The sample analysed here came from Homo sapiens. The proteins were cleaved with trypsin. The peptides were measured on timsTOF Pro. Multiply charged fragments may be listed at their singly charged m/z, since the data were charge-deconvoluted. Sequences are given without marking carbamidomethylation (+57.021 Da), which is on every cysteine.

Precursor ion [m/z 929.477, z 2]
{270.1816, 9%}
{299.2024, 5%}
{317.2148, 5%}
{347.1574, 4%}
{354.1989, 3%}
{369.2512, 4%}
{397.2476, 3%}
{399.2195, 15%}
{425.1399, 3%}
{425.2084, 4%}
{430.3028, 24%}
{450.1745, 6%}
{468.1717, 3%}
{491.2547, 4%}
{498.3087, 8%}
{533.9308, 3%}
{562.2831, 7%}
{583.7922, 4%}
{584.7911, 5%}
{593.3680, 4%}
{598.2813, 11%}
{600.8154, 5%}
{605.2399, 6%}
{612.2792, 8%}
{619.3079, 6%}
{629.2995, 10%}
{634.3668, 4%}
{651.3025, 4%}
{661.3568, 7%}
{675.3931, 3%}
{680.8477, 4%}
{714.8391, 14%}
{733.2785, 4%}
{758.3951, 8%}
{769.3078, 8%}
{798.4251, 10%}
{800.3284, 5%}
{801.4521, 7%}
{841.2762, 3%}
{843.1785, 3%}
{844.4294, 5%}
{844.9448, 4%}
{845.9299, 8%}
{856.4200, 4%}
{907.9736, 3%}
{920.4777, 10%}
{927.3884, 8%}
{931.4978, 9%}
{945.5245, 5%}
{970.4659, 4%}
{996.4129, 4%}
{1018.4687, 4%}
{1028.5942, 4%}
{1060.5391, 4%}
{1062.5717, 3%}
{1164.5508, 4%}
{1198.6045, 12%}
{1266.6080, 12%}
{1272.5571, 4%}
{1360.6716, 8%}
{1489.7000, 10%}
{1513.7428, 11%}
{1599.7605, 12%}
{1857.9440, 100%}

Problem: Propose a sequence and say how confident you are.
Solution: VAVVEYHDGSHAYIGLK
Chance of being right: 0.99

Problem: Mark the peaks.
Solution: 270.18 (b3), 317.21 (y3), 369.25 (b4), 430.30 (y4), 491.25 (int(VVEY)), 593.37 (y5), 661.36 (b6), 680.85 (y12++), 714.84 (b13++), 798.43 (b7), 801.45 (y7), 844.43 (y15++), 856.42 (b16++), 920.48 (p-H2O++), 945.52 (y9), 970.47 (b9), 1060.54 (y10), 1360.67 (y12), 1489.70 (y13), 1857.94 (p)